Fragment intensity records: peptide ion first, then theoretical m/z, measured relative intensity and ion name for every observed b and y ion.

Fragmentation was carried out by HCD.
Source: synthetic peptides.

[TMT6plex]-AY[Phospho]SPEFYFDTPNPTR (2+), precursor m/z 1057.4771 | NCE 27
```
175.119 (6) = y1
301.207 (9) = b1
373.219 (11) = y3
544.237 (10) = b2
584.315 (13) = y5
631.269 (13) = b3
685.363 (100) = y6
800.390 (3) = y7
857.364 (11) = b5
947.458 (5) = y8
1004.433 (8) = b6
1110.521 (6) = y9
1167.496 (7) = b7
1257.590 (8) = y10
1314.565 (4) = b8
1429.591 (48) = b9
1483.685 (6) = y12
1530.639 (2) = b10
1570.717 (2) = y13
1813.747 (3) = y14
```

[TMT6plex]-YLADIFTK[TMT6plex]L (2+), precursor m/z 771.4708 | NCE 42
```
393.234 (74) = b1
489.360 (24) = y2
506.318 (43) = b2
577.355 (18) = b3
590.407 (25) = y3
692.382 (100) = b4
705.924 (8) = b8^2
737.476 (26) = y4
805.466 (31) = b5
850.560 (24) = y5
952.534 (10) = b6
965.587 (6) = y6
1036.624 (12) = y7
1149.708 (7) = y8
```

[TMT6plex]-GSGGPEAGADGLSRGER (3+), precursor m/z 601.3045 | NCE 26
```
175.119 (13) = y1
361.183 (2) = y3
387.714 (100) = y7^2
445.228 (2) = y8^2
488.267 (3) = b4
509.257 (2) = y10^2
544.776 (22) = y11^2
686.334 (1) = y14^2
714.362 (14) = b6
714.845 (2) = y15^2
721.365 (2) = b14^2
758.361 (2) = y16^2
774.422 (1) = y7
785.399 (2) = b7
814.397 (24) = b16^2
842.421 (1) = b8
1028.485 (33) = b10
1085.506 (1) = b11
```

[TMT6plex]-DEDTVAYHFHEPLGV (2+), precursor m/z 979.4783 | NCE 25
```
385.245 (15) = y4
514.287 (6) = y5
580.775 (4) = b8^2
589.267 (10) = b3
651.346 (6) = y6
654.309 (6) = b9^2
722.838 (15) = b10^2
787.360 (100) = b11^2
789.383 (3) = b5
798.414 (6) = y7
835.886 (3) = b12^2
860.420 (4) = b6
892.428 (19) = b13^2
920.939 (10) = b14^2
935.473 (3) = y8
1023.483 (9) = b7
1160.542 (7) = b8
1307.611 (7) = b9
1369.690 (4) = y12
1444.669 (4) = b10
1573.712 (5) = b11
```

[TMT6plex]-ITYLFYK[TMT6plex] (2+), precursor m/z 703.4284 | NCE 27
```
343.254 (100) = b1
376.276 (36) = y1
444.302 (37) = b2
539.339 (37) = y2
607.365 (34) = b3
686.407 (62) = y3
720.449 (52) = b4
799.492 (31) = y4
867.518 (24) = b5
962.555 (18) = y5
1030.581 (10) = b6
1063.603 (55) = y6
```

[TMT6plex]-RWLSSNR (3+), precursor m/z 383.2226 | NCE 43
```
175.119 (100) = y1
193.639 (27) = b1^2
286.679 (7) = b2^2
289.162 (12) = y2
343.221 (4) = b3^2
376.194 (28) = y3
386.271 (17) = b1
386.737 (5) = b4^2
430.253 (2) = b5^2
463.226 (77) = y4
487.274 (5) = b6^2
572.351 (2) = b2
576.310 (24) = y5
762.389 (14) = y6
```

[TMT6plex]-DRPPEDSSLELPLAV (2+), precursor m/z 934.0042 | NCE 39
```
118.086 (4) = y1
189.123 (10) = y2
302.207 (4) = y3
345.197 (15) = b1
399.260 (11) = y4
501.298 (24) = b2
512.344 (2) = y5
513.756 (7) = b7^2
557.272 (34) = b8^2
613.814 (31) = b9^2
678.336 (100) = b10^2
734.878 (20) = b11^2
761.909 (1) = y14^2
783.404 (5) = b12^2
824.446 (5) = b5
839.946 (2) = b13^2
939.473 (30) = b6
1026.505 (2) = b7
1113.537 (7) = b8
1226.621 (5) = b9
1355.664 (28) = b10
1468.748 (5) = b11
```

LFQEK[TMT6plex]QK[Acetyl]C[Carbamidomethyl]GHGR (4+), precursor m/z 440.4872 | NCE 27
```
175.119 (11) = y1
232.140 (13) = y2
261.160 (21) = b2
414.563 (23) = y8^3
426.221 (25) = y4
442.711 (13) = y7^2
457.577 (47) = y9^3
500.263 (94) = y10^3
549.286 (100) = y11^3
586.251 (46) = y5
621.340 (20) = y8^2
685.862 (11) = y9^2
756.357 (15) = y6
```